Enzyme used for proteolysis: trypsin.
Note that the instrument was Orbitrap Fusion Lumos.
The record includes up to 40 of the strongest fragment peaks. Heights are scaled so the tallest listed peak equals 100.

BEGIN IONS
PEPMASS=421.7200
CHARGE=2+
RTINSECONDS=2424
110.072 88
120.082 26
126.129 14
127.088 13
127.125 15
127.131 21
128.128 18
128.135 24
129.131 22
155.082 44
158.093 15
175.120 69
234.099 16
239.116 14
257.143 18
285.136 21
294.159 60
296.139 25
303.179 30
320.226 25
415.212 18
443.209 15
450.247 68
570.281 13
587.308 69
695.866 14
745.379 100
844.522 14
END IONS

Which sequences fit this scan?
PGTHFQR (confidence 0.99)

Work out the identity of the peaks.
175.120 -> y1, 303.179 -> y2, 450.247 -> y3, 587.308 -> y4, 294.159 -> y4^2, 745.379 -> y6, 155.082 -> b2, 158.093 -> y1-17, 570.281 -> y4-17, 127.088 -> a2, 239.116 -> int TH, 257.143 -> int HF-28, 285.136 -> int HF, 296.139 -> int GTH, 443.209 -> int GTHF, 110.072 -> Imm-H, 120.082 -> Imm-F

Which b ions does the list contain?
b2.

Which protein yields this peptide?
2-oxoglutarate dehydrogenase complex component E1 (Ogdh, Q60597), residues 877 to 883.

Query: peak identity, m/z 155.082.
The ion observed at m/z 155.082 is b2. It represents the first 2 residues (PG), charge 1+.

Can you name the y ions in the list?
y1, y2, y3, y4 and y6.